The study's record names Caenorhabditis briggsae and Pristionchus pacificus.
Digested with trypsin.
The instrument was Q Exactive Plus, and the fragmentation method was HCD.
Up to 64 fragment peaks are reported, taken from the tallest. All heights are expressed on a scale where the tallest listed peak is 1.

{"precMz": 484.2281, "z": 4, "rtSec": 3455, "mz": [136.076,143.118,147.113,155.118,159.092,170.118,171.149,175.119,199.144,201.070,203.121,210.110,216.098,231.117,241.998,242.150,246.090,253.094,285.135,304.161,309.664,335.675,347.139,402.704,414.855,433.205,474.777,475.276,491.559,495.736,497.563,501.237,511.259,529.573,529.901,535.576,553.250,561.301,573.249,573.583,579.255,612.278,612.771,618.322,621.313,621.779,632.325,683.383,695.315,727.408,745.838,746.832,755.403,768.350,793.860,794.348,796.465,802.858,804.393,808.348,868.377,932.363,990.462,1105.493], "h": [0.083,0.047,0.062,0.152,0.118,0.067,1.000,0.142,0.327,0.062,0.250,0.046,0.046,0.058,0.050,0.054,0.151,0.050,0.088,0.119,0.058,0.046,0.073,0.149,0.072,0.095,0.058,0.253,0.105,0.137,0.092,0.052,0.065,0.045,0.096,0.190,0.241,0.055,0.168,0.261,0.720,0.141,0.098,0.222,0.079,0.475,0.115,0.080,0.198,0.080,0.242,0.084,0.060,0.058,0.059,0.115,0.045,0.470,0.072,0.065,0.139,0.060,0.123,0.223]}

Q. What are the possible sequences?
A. VVMNTFHN[Deamidated]GEWGKEER (almost certain)

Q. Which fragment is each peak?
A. y1+ at 175.119, y2+ at 304.161, y3+ at 433.205, y4+ at 561.301, y5+ at 618.322, y5++ at 309.664, y6++ at 402.704, y8+ at 990.462, y8++ at 495.736, y9+ at 1105.493, y9++ at 553.250, y10++ at 621.779, y10+++ at 414.855, y11++ at 695.315, y12++ at 745.838, y12+++ at 497.563, y13++ at 802.858, y13+++ at 535.576, y14++ at 868.377, y14+++ at 579.255, y15+++ at 612.278, b2+ at 199.144, y10-H2O++ at 612.771, y13-H2O++ at 793.860, y13-NH3++ at 794.348, a2+ at 171.149, VM-CO internal at 203.121, NT internal at 216.098, VM internal at 231.117, MN internal at 246.090, HN[Deamidated] internal at 253.094, FH internal at 285.135, MNT internal at 347.139, imm. W at 159.092

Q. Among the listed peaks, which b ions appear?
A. b2.

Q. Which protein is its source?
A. Lec-1 (WBGene00097500, A0A2A6CVY6, Pristionchus pacificus), residues 1506 to 1521.

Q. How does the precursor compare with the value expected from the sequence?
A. Computed m/z 484.2270, giving +2.3 ppm error.